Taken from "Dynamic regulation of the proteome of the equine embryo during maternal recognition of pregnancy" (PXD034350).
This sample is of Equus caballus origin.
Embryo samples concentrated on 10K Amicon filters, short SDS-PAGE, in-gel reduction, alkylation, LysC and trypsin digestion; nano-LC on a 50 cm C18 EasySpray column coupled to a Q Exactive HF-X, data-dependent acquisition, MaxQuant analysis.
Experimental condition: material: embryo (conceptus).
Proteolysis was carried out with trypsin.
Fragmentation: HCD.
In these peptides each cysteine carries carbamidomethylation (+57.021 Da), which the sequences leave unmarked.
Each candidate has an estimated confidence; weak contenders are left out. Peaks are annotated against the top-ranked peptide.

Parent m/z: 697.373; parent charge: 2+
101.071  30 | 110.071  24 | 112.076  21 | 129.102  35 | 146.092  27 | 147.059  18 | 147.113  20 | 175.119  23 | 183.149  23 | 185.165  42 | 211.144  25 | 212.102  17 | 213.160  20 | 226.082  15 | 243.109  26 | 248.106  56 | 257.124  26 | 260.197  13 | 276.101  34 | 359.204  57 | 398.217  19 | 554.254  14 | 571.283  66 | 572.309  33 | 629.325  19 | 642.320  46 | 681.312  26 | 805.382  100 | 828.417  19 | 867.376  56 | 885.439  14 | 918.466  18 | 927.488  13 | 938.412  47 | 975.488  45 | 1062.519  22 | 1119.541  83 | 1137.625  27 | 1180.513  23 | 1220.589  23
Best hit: unidentified